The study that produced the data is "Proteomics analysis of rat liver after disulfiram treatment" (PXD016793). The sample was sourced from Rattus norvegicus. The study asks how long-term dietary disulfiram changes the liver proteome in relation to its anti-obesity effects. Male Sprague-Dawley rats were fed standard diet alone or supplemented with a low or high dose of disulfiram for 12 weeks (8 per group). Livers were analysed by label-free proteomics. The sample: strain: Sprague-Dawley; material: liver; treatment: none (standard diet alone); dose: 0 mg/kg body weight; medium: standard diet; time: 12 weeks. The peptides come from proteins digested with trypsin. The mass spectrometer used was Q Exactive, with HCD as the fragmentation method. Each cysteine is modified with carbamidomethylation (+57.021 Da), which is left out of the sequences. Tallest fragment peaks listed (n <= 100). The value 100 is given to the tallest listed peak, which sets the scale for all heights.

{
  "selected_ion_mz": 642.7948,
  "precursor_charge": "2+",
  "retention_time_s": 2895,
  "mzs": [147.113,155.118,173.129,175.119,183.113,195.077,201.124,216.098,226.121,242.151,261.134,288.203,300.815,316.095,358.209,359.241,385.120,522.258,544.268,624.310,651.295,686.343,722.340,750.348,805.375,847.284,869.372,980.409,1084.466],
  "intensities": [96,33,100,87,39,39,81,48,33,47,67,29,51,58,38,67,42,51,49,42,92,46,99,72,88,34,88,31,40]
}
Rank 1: LSSQM(ox)AEDM(ox)LK, probability 0.99
Precursor error: +1.0 ppm
Intensity explained: 51%
Cleavages seen: 6 of 10
From protein: Glycine C-acetyltransferase (Gcat, A0A0G2K2Q2)
Residues whose order the peaks leave open: L1-S2, S3-Q4, D8-L10
Labelled peaks:
147.113 → y1
173.129 → a2
183.113 → b2-H2O
201.124 → b2
216.098 → internal SQ
522.258 → y4
651.295 → y5
722.340 → y6
805.375 → y7-CH4SO
869.372 → y7
980.409 → y8-NH3
1084.466 → y9